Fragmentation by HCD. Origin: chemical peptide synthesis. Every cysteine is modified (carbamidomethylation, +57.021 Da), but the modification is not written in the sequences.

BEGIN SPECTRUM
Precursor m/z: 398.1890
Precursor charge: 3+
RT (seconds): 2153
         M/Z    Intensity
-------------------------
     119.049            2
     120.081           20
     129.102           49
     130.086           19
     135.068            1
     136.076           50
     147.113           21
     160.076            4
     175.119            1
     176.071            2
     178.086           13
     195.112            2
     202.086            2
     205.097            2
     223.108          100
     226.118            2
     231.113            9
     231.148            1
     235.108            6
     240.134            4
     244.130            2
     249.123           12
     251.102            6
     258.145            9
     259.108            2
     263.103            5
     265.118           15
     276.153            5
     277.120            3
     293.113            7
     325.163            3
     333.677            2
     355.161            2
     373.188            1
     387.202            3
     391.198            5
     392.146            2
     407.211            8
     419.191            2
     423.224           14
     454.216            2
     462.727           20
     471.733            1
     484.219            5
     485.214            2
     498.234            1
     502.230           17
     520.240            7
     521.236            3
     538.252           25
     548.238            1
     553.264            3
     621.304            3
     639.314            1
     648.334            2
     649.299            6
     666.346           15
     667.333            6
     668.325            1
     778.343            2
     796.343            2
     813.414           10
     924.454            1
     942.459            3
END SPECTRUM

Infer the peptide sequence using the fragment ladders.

A neutral mass of 1191.545 Da follows from the precursor at m/z 398.1890 with charge 3+.

y series, read from the C-terminus, beginning at water plus a proton (19.018):
y1 147.113: +128.095 = K
y2 276.153: +129.040 = E
y3 423.224: +147.071 = F
y4 538.252: +115.028 = D
y5 666.346: +128.094 = K
y6 813.414: +147.068 = F
y7 942.459: +129.045 = E
Step from the last y ion to MH+: 250.09 = a gap (could be S + Y, in either order)

These singly charged ions give only part of the sequence: [250.09 Da]EFKDFEK.

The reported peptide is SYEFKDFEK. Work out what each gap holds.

250.09 = SY (calculated 250.095)
Total: 1191.545 Da calculated, 1191.545 Da from the precursor.

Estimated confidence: high
Ions assigned:
mz,ion
120.081,imm(F)
129.102,y1-H2O
130.086,y1-NH3
136.076,imm(Y)
147.113,y1
223.108,a2
235.108,internal DF-CO
244.130,internal KD
249.123,internal EF-CO
251.102,b2
258.145,y2-H2O
259.108,internal EF-H2O
263.103,internal DF
265.118,internal YE-CO
276.153,y2
277.120,internal EF
293.113,internal YE
325.163,y5-NH3(2+)
333.677,y5(2+)
391.198,internal FKD
392.146,internal DFE
407.211,y6(2+)
423.224,y3
462.727,y7-H2O(2+)
471.733,y7(2+)
520.240,y4-H2O
538.252,y4
553.264,y8(2+)
648.334,y5-H2O
666.346,y5
813.414,y6
924.454,y7-H2O
942.459,y7